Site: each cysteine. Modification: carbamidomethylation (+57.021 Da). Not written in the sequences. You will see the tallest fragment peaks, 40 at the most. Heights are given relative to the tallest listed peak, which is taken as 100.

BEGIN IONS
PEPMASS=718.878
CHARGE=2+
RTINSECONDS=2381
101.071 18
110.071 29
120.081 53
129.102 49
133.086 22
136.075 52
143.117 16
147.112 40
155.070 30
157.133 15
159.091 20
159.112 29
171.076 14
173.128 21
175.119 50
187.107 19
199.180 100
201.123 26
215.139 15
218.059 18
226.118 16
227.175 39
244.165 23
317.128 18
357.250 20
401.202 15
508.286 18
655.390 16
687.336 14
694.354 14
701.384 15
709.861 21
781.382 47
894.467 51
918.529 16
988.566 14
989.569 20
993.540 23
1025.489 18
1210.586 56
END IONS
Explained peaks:
175.119: y1 +R
508.286: y4 +VYA
694.354: y6 +AD
781.382: y7 +S
894.467: y8 +L
993.540: y9 +V
1210.586: y11 +GC
227.175: b2 +II
199.180: a2
173.128: internal-LS-CO
201.123: internal-LS
218.059: internal-GC
317.128: internal-GCV
136.075: imm Y
First choice: IIGCVLSADVYAR
ID confidence: 90%
Calculated mass: 1435.7493 Da | Cleavages seen: 7 of 12 | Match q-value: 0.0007

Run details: organism=Arabidopsis thaliana. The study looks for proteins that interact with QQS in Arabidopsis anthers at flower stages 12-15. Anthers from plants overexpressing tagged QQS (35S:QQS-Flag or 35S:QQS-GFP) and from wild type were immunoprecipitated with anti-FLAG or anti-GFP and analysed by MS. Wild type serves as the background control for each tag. Sample details: material: anthers; time: flower stage 12-15; genotype: QQS overexpression (35S:QQS-Flag); extract: anti-FLAG immunoprecipitation. Digest: trypsin. These are HCD spectra acquired on LTQ.